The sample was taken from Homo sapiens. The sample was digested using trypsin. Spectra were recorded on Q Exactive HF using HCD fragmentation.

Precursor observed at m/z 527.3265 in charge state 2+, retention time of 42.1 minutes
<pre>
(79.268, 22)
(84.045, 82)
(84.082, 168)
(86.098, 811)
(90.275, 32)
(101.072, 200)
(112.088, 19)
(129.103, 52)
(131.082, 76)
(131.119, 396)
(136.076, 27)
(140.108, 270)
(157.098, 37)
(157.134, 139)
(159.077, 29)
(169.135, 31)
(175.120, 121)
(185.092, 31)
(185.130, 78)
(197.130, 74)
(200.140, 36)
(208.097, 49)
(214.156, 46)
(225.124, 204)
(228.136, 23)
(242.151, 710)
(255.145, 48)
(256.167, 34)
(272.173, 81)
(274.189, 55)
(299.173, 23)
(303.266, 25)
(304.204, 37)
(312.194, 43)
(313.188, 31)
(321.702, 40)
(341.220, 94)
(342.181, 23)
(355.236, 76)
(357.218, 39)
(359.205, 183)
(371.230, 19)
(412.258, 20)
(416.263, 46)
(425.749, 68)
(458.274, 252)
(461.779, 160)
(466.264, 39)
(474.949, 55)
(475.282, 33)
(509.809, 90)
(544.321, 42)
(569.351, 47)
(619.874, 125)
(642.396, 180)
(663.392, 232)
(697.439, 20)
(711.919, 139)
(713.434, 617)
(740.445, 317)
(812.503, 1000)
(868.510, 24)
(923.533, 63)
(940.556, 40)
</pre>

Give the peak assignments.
[(175.120, "y1"), (272.173, "y2"), (359.205, "y3"), (458.274, "y4"), (642.396, "y5"), (321.702, "y5(2+)"), (713.434, "y6"), (357.218, "y6(2+)"), (812.503, "y7"), (940.556, "y8"), (242.151, "b2"), (341.220, "b3"), (412.258, "b4"), (255.145, "y2-NH3"), (342.181, "y3-NH3"), (313.188, "y5-NH3(2+)"), (923.533, "y8-NH3"), (461.779, "y8-H2O(2+)"), (225.124, "b2-NH3"), (214.156, "a2"), (157.098, "SP-CO internal"), (185.092, "SP internal"), (200.140, "QV-CO internal"), (228.136, "QV internal"), (256.167, "AK[Propionyl] internal"), (299.173, "QVA internal"), (355.236, "VAK[Propionyl] internal"), (371.230, "K[Propionyl]VS internal"), (84.045, "immonium Q-NH3"), (86.098, "immonium L/I"), (101.072, "immonium Q"), (112.088, "immonium R-NH3")]

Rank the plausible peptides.
LQVAK[Propionyl]VSPR
Chance of being right: 0.90